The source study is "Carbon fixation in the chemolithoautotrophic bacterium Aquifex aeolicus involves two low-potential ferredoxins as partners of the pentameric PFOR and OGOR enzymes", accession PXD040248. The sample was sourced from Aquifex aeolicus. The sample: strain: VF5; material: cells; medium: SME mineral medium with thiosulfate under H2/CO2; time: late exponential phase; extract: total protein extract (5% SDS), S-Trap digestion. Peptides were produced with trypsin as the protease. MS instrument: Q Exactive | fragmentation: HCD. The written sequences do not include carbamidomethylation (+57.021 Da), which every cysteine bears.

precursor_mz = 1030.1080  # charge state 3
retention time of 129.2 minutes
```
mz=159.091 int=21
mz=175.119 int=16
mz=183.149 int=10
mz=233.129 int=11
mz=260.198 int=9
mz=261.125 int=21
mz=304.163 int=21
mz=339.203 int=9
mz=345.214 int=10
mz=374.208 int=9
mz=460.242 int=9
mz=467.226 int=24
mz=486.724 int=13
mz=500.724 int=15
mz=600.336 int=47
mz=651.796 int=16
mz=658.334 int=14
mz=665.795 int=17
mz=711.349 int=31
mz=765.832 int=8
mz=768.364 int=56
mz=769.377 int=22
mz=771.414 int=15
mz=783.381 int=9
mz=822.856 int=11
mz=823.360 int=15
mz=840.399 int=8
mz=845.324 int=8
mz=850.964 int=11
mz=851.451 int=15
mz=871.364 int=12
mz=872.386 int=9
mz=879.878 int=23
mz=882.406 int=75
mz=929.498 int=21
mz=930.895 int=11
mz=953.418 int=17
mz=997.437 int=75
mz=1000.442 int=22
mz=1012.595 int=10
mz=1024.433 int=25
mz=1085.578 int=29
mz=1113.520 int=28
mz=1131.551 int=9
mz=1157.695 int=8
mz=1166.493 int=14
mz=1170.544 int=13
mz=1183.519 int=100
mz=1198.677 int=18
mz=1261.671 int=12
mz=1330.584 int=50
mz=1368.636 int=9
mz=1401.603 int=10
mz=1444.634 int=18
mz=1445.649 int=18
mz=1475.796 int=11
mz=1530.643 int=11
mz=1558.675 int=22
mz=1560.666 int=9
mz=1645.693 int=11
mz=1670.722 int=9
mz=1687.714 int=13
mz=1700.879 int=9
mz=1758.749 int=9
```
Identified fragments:
y1	175.119
y2	304.163
y3	467.226
y5	711.349
y6	768.364
y7	882.406
y8	997.437
y9	1183.519
y11	1444.634
y12	1558.675
y13	1687.714
b2	261.125
b3	374.208
b7	783.381
b8	840.399
b9	1000.442
b9(2+)	500.724
b10	1113.520
b11	1170.544
b12	1330.584
b12(2+)	665.795
b13	1401.603
b14	1530.643
b14(2+)	765.832
b15(2+)	822.856
b16	1758.749
b16(2+)	879.878
b17(2+)	953.418
y9-NH3	1166.493
b8-NH3	823.360
b16-NH3(2+)	871.364
a2	233.129
p-NH3(3+)	1024.433
internal PIQ	339.203
immonium W	159.091
y11 13C	1445.649
Putative peptide: YPIQSGHGCIGCAENNFWDNGPFYER (prob. 99%)
Modifications: only the fixed ones
Calculated mass: 3087.3028 Da
Matched intensity: 69%
Bonds covered: 20 of 25
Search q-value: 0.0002
Taxon: Aquifex aeolicus
Termini: one end was not made by the enzyme
Order taken from the database: Y1-P2, Q4-H7, P22-F23